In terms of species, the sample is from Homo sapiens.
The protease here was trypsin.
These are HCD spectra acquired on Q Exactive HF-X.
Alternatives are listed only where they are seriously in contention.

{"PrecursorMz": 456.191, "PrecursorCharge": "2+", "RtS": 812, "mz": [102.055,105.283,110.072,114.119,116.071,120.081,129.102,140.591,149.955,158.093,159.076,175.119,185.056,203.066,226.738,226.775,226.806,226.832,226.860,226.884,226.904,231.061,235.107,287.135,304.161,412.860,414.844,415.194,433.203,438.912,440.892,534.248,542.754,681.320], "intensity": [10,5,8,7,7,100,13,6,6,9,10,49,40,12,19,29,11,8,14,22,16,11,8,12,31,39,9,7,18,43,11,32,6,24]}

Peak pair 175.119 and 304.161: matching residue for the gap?
The gap amounts to 129.042; the matching residue is glutamate (E) at residue mass 129.043.

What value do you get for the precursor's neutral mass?
It comes to 910.367 Da, via (m/z − 1.00728) × 2.

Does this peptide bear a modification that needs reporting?
Modifications to report: none.

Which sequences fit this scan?
1. DDFTEER (confidence 99%)

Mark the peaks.
  120.081 F immonium
  175.119 y1
  534.248 y4
  304.161 y2
  681.320 y5
  433.203 y3
  203.066 a2
  287.135 y2-17
  231.061 b2
  102.055 E immonium
  158.093 y1-17
  415.194 y3-18